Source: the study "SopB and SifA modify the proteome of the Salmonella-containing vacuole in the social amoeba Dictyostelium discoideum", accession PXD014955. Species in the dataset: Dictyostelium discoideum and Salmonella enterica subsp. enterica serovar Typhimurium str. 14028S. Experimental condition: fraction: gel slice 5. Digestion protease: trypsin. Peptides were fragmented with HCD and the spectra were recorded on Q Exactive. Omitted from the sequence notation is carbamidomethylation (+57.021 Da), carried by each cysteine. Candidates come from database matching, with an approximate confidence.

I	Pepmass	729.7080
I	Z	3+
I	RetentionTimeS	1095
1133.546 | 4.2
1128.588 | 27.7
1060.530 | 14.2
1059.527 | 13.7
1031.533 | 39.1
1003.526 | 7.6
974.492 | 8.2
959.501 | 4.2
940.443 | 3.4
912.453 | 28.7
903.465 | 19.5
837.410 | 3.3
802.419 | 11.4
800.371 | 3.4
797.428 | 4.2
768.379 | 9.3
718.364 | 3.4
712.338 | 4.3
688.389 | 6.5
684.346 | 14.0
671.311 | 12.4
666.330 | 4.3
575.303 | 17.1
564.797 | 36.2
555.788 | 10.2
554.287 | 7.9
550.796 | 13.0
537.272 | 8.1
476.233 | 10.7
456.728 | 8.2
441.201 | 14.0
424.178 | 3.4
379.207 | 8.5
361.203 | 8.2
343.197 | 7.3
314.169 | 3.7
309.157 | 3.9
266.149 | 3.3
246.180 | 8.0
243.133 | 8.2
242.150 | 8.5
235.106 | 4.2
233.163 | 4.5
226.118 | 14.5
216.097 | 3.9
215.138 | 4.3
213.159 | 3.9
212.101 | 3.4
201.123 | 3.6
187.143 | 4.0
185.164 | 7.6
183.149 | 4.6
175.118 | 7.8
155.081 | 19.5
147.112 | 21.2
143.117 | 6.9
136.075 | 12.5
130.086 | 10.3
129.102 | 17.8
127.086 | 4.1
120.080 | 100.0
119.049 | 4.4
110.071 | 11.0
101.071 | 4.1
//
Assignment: LQHGTFIDFPGATNIVDS[+27.9949]VK (0.90)
Molecular formula: C99H151N25O31; Explained intensity: 76%; Cleavages seen: 16 of 19; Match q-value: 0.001; Protein: Glutamate dehydrogenase, mitochondrial (gluD, Q54KB7); Measured neutral mass: 2186.102 Da; Stretches of unproven order: L1-Q2, G4-T5, G11-A12
Peaks accounted for:
m/z 101.071: imm. Q
m/z 110.071: imm. H
m/z 120.080: imm. F
m/z 127.086: int PG-CO
m/z 129.102: y1-H2O
m/z 130.086: y1-NH3
m/z 147.112: y1
m/z 155.081: int PG
m/z 185.164: int IV-CO
m/z 213.159: int IV
m/z 216.097: int TN
m/z 226.118: int PGA
m/z 242.150: b2
m/z 246.180: y2
m/z 343.197: y3-H2O
m/z 361.203: y3
m/z 379.207: b3
m/z 456.728: b8++
m/z 476.233: y4
m/z 537.272: b5
m/z 554.287: int PGATNI
m/z 555.788: y11-H2O++
m/z 564.797: y11++
m/z 575.303: y5
m/z 666.330: b6-H2O
m/z 684.346: b6
m/z 688.389: y6
m/z 797.428: b7
m/z 802.419: y7
m/z 903.465: y8
m/z 912.453: b8
m/z 1031.533: y10
m/z 1059.527: b9
m/z 1060.530: b9 isotope
m/z 1128.588: y11